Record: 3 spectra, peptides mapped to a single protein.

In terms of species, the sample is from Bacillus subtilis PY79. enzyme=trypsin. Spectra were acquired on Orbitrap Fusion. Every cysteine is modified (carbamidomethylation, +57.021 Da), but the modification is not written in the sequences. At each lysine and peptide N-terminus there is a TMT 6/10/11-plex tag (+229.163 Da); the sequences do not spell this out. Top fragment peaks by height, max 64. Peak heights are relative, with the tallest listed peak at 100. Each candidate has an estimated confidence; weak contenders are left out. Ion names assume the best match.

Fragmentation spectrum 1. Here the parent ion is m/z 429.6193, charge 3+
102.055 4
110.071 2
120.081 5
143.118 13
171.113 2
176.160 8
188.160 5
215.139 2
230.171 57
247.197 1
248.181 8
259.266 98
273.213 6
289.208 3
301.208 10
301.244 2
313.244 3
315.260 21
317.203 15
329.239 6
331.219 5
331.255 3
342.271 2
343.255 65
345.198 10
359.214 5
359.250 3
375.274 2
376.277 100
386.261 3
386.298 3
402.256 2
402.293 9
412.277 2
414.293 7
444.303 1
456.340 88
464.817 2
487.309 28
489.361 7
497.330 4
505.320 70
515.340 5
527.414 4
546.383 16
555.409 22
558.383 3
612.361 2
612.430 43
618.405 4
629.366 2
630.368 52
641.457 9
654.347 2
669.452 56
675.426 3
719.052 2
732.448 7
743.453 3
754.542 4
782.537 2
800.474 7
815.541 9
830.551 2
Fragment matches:
| m/z | ion |
|---|---|
| 376.277 | y1 |
| 505.320 | y2 |
| 618.405 | y3 |
| 675.426 | y4 |
| 732.448 | y5 |
| 343.255 | b1 |
| 456.340 | b2 |
| 555.409 | b3 |
| 612.430 | b4 |
| 669.452 | b5 |
| 782.537 | b6 |
| 359.250 | y1-NH3 |
| 487.309 | y2-H2O |
| 315.260 | a1 |
| 527.414 | a3 |
| 641.457 | a5 |
| 754.542 | a6 |
| 143.118 | internal GL-CO |
| 171.113 | internal GL |
| 102.055 | imm(E) |
| 230.171 | intact tag |
Potential peptides: {"LIVGGLEK": "99%"}
Likely interfering peptide: ALTDLGIK (3+, m/z 430.28): b2 414.293, y2 489.361, b3 515.340, y3 546.383, b4 630.368, b5 743.453, b6 800.474

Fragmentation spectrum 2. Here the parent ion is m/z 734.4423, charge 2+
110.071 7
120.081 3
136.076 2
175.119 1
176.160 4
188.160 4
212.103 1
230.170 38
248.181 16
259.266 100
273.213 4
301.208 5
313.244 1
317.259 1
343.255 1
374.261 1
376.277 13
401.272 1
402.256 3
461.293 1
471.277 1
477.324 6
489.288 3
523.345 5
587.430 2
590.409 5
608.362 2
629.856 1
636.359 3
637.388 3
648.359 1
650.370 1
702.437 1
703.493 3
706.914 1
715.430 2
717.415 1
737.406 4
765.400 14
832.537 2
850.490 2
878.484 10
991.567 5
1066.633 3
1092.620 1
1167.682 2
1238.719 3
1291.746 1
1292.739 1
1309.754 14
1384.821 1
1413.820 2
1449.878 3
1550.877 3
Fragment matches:
| m/z | ion |
|---|---|
| 376.277 | y1 |
| 477.324 | y2 |
| 590.409 | y3 |
| 703.493 | y4 |
| 832.537 | y5 |
| 1066.633 | y7 |
| 1167.682 | y8 |
| 301.208 | b1 |
| 402.256 | b2 |
| 489.288 | b3 |
| 636.359 | b4 |
| 765.400 | b5 |
| 878.484 | b6 |
| 991.567 | b7 |
| 1092.620 | b8 |
| 471.277 | b3-H2O |
| 273.213 | a1 |
| 374.261 | a2 |
| 461.293 | a3 |
| 608.362 | a4 |
| 737.406 | a5 |
| 850.490 | a6 |
| 120.081 | imm(F) |
| 230.170 | intact tag |
Potential peptides: {"ATSFELLTK": "99%"}

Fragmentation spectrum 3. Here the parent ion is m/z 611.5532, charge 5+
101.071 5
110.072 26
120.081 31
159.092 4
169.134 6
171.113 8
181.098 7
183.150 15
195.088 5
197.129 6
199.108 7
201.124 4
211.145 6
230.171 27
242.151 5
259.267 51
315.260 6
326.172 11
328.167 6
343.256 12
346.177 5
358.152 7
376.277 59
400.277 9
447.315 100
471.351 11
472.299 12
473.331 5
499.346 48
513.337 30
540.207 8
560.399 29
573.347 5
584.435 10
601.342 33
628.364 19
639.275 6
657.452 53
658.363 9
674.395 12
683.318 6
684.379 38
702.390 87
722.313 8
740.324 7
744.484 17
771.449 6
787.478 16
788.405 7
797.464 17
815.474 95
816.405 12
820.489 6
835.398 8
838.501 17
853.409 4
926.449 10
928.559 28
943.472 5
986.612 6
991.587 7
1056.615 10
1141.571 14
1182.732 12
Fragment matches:
| m/z | ion |
|---|---|
| 376.277 | y1 |
| 447.315 | y2 |
| 560.399 | y3 |
| 657.452 | y4 |
| 744.484 | y5 |
| 986.612 | y7 |
| 1182.732 | y9 |
| 343.256 | b1 |
| 472.299 | b2 |
| 601.342 | b3 |
| 702.390 | b4 |
| 815.474 | b5 |
| 928.559 | b6 |
| 1056.615 | b7 |
| 684.379 | b4-H2O |
| 797.464 | b5-H2O |
| 315.260 | a1 |
| 573.347 | a3 |
| 674.395 | a4 |
| 787.478 | a5 |
| 169.134 | internal PV-CO |
| 171.113 | internal PT-CO |
| 181.098 | internal PT-H2O |
| 183.150 | internal PL-CO |
| 195.088 | internal GH |
| 197.129 | internal PV |
| 199.108 | internal PT |
| 201.124 | internal IS |
| 211.145 | internal PL |
| 242.151 | internal IQ |
| 326.172 | internal PVE |
| 328.167 | internal PTF-H2O |
| 346.177 | internal PTF |
| 358.152 | internal YGH |
| 101.071 | imm(Q) |
| 110.072 | imm(H) |
| 120.081 | imm(F) |
| 230.171 | intact tag |
Potential peptides: {"IEETLIQPTFIYGHPVEISPLAK": "99%"}

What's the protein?
Lysine--tRNA ligase (lysS, P37477).

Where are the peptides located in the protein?
ATSFELLTK (136-144), LIVGGLEK (243-250), IEETLIQPTFIYGHPVEISPLAK (375-397).

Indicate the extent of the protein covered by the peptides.
The peptides include 40 of the 499 residues of the protein (8%).